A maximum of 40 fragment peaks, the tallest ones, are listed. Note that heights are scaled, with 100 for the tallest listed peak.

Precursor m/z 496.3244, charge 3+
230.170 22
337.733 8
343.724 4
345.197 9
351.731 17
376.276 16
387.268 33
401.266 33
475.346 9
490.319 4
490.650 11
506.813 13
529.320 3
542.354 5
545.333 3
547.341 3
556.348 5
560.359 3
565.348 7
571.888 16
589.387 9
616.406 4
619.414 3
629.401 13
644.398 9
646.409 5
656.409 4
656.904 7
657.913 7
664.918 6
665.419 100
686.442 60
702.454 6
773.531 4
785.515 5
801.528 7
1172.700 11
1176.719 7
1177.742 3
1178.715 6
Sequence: [TMT6plex]-DK[TMT6plex]VPNVK[TMT6plex] [99%]
Error: +1.8 ppm
Protein's organism: Chlamydomonas reinhardtii
Marked peaks: 376.276: y1 +K[TMT6plex], 475.346: y2 +V, 589.387: y3 +N, 686.442: y4 +P, 343.724: y4(2+), 785.515: y5 +V, 571.888: y6(2+) +K[TMT6plex], 345.197: b1 +[TMT6plex]-D, 702.454: b2 +K[TMT6plex], 351.731: b2(2+), 801.528: b3 +V, 401.266: b3(2+), 506.813: b5(2+) +PN, 556.348: b6(2+) +V, 547.341: b6-18(2+), 773.531: a3, 490.319: precursor-18(3+), 490.650: precursor-17(3+), 230.170: tag ion

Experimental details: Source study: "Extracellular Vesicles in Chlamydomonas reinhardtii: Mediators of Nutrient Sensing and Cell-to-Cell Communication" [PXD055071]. Sampled organism(s): Chlamydomonas reinhardtii. Sample conditions: material: extracellular vesicles from culture medium. The digestion used trypsin. Instrument: Orbitrap Fusion (fragmentation by HCD).